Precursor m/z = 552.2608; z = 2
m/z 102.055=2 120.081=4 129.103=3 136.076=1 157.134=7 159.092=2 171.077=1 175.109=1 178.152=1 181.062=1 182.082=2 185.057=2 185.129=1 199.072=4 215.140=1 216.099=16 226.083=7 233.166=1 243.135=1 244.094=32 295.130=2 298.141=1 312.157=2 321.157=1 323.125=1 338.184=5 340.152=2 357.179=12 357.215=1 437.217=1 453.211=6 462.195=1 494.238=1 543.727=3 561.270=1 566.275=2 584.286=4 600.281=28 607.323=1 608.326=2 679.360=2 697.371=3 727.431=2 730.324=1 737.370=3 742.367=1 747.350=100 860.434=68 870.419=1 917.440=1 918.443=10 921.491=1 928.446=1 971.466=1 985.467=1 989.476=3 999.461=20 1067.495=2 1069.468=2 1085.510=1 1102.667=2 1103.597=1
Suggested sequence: NEIFFDRY (firm)
Precursor error: -1.2 ppm
Matched intensity: 74%
Backbone bonds with an ion: 7 of 7
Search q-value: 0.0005
Source protein: DNA replication licensing factor MCM4 (MCM4, P33991)
Location: 242-249
Organism: Homo sapiens
Order taken from the database: none
Marked peaks: 102.06 imm(E); 120.08 imm(F); 136.08 imm(Y); 182.08 y1; 215.14 int(EI-28); 216.10 a2; 226.08 b2-18; 243.14 int(EI); 244.09 b2; 321.16 y2-17; 338.18 y2; 340.15 b3-17; 357.18 b3; 453.21 y3; 566.28 int(FFDR); 600.28 y4; 730.32 y5-17; 747.35 y5; 860.43 y6; 971.47 y7-18; 989.48 y7

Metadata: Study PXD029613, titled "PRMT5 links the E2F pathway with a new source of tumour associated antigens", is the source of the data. Biological source: Homo sapiens. Conditions of this sample: strain: HCT116; material: colon cancer cells. There was no protease digestion in this experiment. The instrument in this experiment was Orbitrap Fusion Lumos.